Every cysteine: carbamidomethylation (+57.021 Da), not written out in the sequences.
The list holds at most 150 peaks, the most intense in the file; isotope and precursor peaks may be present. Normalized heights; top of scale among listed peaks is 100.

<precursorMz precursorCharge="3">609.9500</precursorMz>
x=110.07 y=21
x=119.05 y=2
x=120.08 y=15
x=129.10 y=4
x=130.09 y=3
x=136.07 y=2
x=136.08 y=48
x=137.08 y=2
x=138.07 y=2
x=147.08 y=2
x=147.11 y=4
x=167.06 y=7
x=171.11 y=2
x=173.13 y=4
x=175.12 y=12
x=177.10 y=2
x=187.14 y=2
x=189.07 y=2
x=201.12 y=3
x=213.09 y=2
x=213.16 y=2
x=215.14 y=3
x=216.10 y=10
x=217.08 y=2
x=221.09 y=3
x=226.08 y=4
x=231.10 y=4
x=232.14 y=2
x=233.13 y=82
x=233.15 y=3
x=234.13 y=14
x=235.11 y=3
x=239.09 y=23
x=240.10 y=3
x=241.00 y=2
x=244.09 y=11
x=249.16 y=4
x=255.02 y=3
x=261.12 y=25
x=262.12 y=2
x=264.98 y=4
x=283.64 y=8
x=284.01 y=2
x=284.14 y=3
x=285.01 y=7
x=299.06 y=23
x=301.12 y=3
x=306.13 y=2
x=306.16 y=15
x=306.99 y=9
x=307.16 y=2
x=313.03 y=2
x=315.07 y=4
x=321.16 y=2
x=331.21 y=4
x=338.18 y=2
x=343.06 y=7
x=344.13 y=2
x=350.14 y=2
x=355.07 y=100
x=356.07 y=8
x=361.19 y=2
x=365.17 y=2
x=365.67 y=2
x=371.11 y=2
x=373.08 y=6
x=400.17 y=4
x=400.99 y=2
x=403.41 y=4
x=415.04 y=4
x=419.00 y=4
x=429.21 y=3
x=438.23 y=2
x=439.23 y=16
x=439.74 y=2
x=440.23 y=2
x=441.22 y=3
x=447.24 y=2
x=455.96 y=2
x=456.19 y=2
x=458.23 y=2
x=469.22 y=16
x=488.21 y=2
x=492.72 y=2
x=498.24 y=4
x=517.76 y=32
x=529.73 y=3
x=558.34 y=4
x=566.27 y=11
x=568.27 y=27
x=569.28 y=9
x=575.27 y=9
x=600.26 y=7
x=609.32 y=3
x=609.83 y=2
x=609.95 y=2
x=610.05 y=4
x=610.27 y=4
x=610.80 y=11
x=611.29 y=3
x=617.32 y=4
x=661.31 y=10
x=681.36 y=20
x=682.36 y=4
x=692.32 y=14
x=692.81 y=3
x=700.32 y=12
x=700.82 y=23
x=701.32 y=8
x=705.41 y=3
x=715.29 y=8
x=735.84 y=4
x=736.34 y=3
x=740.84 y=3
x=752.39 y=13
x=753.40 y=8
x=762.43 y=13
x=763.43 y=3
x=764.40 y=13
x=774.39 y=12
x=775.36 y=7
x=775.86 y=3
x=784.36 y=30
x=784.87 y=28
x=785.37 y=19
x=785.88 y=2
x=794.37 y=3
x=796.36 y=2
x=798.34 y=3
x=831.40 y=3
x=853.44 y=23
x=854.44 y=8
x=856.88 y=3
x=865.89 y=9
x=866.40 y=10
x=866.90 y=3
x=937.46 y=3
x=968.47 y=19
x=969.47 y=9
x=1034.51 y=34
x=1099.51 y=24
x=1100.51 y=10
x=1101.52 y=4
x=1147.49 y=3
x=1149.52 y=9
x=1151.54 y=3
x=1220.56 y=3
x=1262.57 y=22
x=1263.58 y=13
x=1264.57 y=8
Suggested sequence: PYPAHYMDTAIQ[Deamidated]TYR
Estimated probability: 99%
PTMs: deamidation on Q12
Elemental formula: C83H118N20O25S
Theoretical neutral mass: 1826.8298 Da
Precursor mass error: -0.9 ppm
Matched intensity: 53%
Backbone bonds with an ion: 14 of 14
Protein match: Trafficking protein particle complex subunit 8 (TRAPPC8, Q9Y2L5)
Organism: Homo sapiens
Annotated peaks: 110.07 immonium H | 136.08 immonium Y | 137.08 immonium Y M+1 | 175.12 y1 | 213.09 internal Q[Deamidated]T-H2O | 217.08 internal DT | 231.10 internal Q[Deamidated]T | 233.13 a2 | 234.13 a2 M+1 | 261.12 b2 | 283.64 b5^2 | 284.14 b5^2 M+1 | 306.16 internal PAH | 307.16 internal PAH M+1 | 321.16 y2-NH3 | 338.18 y2 | 365.17 b6^2 | 429.21 b4 | 439.23 y3 | 440.23 y3 M+1 | 469.22 internal YPAH | 488.21 b8^2 | 529.73 b9-H2O^2 | 566.27 b5 | 568.27 y4 | 569.28 y4 M+1 | 600.26 internal PAHYM | 609.95 prec^3 | 681.36 y5 | 682.36 y5 M+1 | 700.32 y11^2 | 715.29 internal PAHYMD | 735.84 y12^2 | 736.34 y12^2 M+1 | 752.39 y6 | 753.40 y6 M+1 | 775.36 y13-H2O^2 | 775.86 y13-H2O^2 M+1 | 784.36 y13^2 | 784.87 y13^2 M+1 | 785.37 y13^2 M+2 | 785.88 y13^2 M+3 | 853.44 y7 | 854.44 y7 M+1 | 856.88 y14-H2O^2 | 865.89 y14^2 | 866.40 y14^2 M+1 | 866.90 y14^2 M+2 | 968.47 y8 | 969.47 y8 M+1 | 1099.51 y9 | 1100.51 y9 M+1 | 1101.52 y9 M+2 | 1147.49 b10 | 1262.57 y10 | 1263.58 y10 M+1 | 1264.57 y10 M+2

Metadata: The analysed material came from Homo sapiens. Peptides were produced with trypsin as the protease. MS2 fragmentation method: HCD.